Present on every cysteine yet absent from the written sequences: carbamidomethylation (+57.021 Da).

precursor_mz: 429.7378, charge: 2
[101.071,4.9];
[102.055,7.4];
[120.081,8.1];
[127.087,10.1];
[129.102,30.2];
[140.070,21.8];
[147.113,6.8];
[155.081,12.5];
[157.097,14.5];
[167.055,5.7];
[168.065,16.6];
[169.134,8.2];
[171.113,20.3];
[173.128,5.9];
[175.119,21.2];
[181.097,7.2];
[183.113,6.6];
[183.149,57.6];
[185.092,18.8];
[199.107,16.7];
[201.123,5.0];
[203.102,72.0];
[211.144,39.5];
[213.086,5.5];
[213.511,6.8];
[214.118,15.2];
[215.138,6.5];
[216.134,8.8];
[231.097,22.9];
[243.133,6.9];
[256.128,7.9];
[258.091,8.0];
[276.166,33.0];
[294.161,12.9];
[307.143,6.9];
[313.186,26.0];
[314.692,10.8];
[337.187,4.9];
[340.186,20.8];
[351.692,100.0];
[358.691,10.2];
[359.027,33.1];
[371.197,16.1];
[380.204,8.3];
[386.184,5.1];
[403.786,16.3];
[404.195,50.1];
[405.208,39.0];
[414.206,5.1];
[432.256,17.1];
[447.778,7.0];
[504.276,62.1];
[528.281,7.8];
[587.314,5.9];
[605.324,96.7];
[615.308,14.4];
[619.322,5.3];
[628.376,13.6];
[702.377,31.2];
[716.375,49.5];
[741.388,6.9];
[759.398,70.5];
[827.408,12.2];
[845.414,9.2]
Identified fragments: imm. E (102.055), int(GP-28) (127.087), a2 (129.102), int(GP) (155.081), b2 (157.097), int(PT-28) (171.113), int(TV-28) (173.128), y1 (175.119), int(PT-18) (181.097), int(TV-18) (183.113), int(PT) (199.107), int(TV) (201.123), int(ET-28) (203.102), int(ET-18) (213.086), int(ET) (231.097), int(GPT) (256.128), y2 (276.166), y5-18^2 (294.161), b4-18 (337.187), y6^2 (351.692), y7-18^2 (371.197), y7^2 (380.204), y3 (405.208), y4 (504.276), y5-18 (587.314), y5 (605.324), y6 (702.377), y7-18 (741.388), y7 (759.398)
Proposed sequence: VGPTVETR
Chance of being right: 99%
Theoretical neutral mass: 857.4607 Da
Share of listed intensity explained: 57%
Backbone bonds with an ion: 7 of 7
Taxon: Stylophora pistillata
Stretches of unproven order: none

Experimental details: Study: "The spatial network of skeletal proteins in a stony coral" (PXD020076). The sample was prepared from Stylophora pistillata. Bleached skeletal powder cross-linked with BS3 (5 or 10 mM), decalcified in 0.5 M EDTA into soluble and insoluble fractions, SDS-PAGE stacked, in-gel trypsin digestion; C18 reversed-phase LC-MS/MS on Q Exactive HF, cross-link search. Conditions of this sample: material: skeleton (cleaned skeletal powder); treatment: BS3 cross-linking; extract: EDTA-insoluble skeletal organic matrix. Enzymatic digestion was performed using trypsin. What were the spectra measured on? Q Exactive HF.